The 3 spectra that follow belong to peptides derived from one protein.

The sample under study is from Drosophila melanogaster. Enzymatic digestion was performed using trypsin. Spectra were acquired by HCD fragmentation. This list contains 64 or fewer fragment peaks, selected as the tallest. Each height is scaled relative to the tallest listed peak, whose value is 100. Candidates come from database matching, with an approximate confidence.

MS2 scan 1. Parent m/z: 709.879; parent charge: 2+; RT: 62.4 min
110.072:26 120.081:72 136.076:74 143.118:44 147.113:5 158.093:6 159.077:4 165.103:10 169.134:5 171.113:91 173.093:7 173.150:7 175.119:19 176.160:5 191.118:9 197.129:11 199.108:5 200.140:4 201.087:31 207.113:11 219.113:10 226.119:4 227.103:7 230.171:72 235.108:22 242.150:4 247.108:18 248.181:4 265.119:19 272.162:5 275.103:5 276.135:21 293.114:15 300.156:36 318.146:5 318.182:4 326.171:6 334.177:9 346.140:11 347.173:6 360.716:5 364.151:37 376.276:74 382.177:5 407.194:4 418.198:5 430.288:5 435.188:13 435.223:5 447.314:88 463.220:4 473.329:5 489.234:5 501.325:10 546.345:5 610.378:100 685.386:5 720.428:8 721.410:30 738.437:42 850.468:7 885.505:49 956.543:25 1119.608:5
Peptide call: VAEYAFQYAK[+229.1629]
Reliability: 99%
Assigned peaks:
imm F	120.081
imm Y	136.076
a2	143.118
b2	171.113
int AE-CO	173.093
int AF-CO	191.118
int AE	201.087
int YA-CO	207.113
int AF	219.113
intact tag	230.171
int YA	235.108
int EY-CO	265.119
a3	272.162
int EY-H2O	275.103
int FQ	276.135
int EY	293.114
b3	300.156
int AEY-H2O	346.140
int AFQ	347.173
int AEY	364.151
y1	376.276
int YAF	382.177
y2-NH3	430.288
int AEYA	435.188
a4	435.223
y2	447.314
b4	463.220
y3	610.378
y4-H2O	720.428
y4-NH3	721.410
y4	738.437
y5	885.505
y6	956.543
y7	1119.608

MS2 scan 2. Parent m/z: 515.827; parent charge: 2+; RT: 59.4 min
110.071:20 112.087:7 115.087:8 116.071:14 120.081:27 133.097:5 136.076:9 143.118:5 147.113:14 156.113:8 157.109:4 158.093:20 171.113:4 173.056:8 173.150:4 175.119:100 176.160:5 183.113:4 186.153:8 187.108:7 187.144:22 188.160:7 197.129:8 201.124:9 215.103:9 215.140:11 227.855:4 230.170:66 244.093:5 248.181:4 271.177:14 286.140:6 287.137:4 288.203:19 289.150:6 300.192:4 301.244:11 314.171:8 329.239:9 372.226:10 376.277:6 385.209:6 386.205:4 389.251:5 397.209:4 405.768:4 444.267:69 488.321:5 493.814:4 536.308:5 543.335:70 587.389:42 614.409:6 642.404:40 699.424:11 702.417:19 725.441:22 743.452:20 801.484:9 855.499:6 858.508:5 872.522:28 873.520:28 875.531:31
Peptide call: [+229.1629]-VDVVTIR
Reliability: 99%
Assigned peaks:
imm R-NH3	112.087
y1-H2O	157.109
y1-NH3	158.093
y1	175.119
int VT-H2O	183.113
int DV-CO	187.108
int TI-CO	187.144
int TI-H2O	197.129
int VT	201.124
int DV	215.103
int TI	215.140
intact tag	230.170
y2-NH3	271.177
y2	288.203
int VVT	300.192
a1	301.244
int DVV	314.171
b1	329.239
y3-NH3	372.226
y3	389.251
b2	444.267
y4	488.321
b3	543.335
y5	587.389
a4	614.409
b4	642.404
y6	702.417
b5-H2O	725.441
b5	743.452

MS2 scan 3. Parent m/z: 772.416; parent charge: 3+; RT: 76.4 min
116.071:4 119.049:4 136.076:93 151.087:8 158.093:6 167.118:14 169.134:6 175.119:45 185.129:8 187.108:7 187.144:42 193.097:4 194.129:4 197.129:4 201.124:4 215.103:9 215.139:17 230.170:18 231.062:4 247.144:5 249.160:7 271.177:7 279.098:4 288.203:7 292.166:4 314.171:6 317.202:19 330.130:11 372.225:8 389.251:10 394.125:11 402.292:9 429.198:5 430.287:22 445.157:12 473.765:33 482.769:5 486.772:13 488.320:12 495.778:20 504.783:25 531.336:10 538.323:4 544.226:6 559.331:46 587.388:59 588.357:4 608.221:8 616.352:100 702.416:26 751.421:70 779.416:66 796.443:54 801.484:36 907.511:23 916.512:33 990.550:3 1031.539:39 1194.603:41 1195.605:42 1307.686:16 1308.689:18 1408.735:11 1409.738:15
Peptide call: SLEGYK[+229.1629]TLYDDVDVVTIR
Reliability: 99%
Assigned peaks:
imm Y	136.076
y1-NH3	158.093
y1	175.119
int DV-CO	187.108
int TL-CO	187.144
int TL-H2O	197.129
b2	201.124
int DV	215.103
int TL	215.139
intact tag	230.170
int DD	231.062
y2-NH3	271.177
int YD	279.098
y2	288.203
int VDV	314.171
int DDV	330.130
y3-NH3	372.225
y3	389.251
int YDD	394.125
int DVDV	429.198
int DDVD	445.157
y4	488.320
b7-H2O++	495.778
b7++	504.783
y5	587.388
y6	702.416
y7	801.484
b6	907.511
y8	916.512
b7-H2O	990.550
y9	1031.539
y10	1194.603
y10 13C	1195.605
y11	1307.686
y11 13C	1308.689
y12	1408.735
y12 13C	1409.738

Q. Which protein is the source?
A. Probable isocitrate dehydrogenase [NAD] subunit alpha, mitochondrial (Idh3a, Q9VWH4).

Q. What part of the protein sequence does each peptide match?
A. SLEGYKTLYDDVDVVTIR (145-162), VDVVTIR (156-162), VAEYAFQYAK (195-204).

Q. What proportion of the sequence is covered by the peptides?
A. The coverage comes to 28 of 377 residues, or 7%.